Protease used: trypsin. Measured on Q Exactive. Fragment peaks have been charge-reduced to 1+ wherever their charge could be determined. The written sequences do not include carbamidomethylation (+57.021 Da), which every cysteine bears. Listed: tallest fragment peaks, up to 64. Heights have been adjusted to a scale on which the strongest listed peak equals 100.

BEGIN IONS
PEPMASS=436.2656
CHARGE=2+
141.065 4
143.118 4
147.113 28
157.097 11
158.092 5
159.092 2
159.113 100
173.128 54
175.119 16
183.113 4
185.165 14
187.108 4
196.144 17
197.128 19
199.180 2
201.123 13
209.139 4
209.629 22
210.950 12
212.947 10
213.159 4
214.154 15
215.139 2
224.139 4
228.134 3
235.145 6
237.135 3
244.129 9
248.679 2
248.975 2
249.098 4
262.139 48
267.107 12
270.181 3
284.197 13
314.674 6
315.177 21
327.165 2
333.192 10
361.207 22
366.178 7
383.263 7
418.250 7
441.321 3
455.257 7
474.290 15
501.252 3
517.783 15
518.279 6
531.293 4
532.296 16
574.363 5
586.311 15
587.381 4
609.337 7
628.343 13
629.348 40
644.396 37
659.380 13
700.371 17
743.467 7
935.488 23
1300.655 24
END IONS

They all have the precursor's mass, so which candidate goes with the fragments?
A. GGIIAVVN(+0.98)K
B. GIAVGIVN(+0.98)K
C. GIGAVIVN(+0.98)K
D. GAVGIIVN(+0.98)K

It's D: GAVGIIVN(+0.98)K. Matched fragment ions of the b and y series: 5 for A, 4 for B, 6 for C and 8 for D.

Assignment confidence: firm, 99%
Annotation: {"y1+": 147.113, "y2+": 262.139, "y3+": 361.207, "y4+": 474.290, "y5+": 587.381, "y6+": 644.396, "y7+": 743.467, "b3+": 228.134, "y2-H2O+": 244.129}